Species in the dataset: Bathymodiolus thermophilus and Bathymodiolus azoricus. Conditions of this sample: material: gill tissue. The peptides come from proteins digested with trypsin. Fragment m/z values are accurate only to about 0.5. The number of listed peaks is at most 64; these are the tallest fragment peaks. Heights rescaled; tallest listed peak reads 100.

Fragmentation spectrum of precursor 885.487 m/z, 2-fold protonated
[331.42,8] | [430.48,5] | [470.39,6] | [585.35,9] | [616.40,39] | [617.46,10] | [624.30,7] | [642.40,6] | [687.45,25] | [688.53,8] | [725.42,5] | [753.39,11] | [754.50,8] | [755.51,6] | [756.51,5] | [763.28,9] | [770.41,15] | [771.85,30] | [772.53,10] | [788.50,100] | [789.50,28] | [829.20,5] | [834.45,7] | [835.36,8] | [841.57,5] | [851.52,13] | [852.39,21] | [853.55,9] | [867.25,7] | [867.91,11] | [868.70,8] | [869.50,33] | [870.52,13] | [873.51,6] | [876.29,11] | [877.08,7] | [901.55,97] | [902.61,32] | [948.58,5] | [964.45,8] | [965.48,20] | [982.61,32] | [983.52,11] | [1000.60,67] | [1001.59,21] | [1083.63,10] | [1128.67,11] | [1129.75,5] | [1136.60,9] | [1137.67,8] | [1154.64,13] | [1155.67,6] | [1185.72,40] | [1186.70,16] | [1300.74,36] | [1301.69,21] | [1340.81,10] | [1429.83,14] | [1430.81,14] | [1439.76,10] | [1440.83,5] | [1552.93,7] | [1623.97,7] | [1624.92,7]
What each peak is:
331.42: y3
430.48: y4
616.40: y6
687.45: y7
788.50: y8
901.55: y9
1000.60: y10
1128.67: y11
1185.72: y12
1300.74: y13
1429.83: y14
771.85: y15++
829.20: y16++
470.39: b4
585.35: b5
642.40: b6
770.41: b7
869.50: b8
982.61: b9
1083.63: b10
1154.64: b11
1340.81: b13
1439.76: b14
1552.93: b15
1623.97: b16
624.30: b6-H2O
753.39: b7-NH3
851.52: b8-H2O
852.39: b8-NH3
964.45: b9-H2O
965.48: b9-NH3
1136.60: b11-H2O
841.57: a8
876.29: precursor-H2O++
617.46: y6 13C
688.53: y7 13C
789.50: y8 13C
853.55: b8-NH3 13C
870.52: b8 13C
902.61: y9 13C
983.52: b9 13C
1001.59: y10 13C
1129.75: y11 13C
1155.67: b11 13C
1186.70: y12 13C
1301.69: y13 13C
1430.81: y14 13C
1440.83: b14 13C
1624.92: b16 13C
Best match: INLEDGQVITAGEVLAK
P(correct): 0.99
Mods: none | Elemental formula: C77H132N20O27 | Theoretical neutral mass: 1768.9571 Da | Cleavages seen: 15 of 16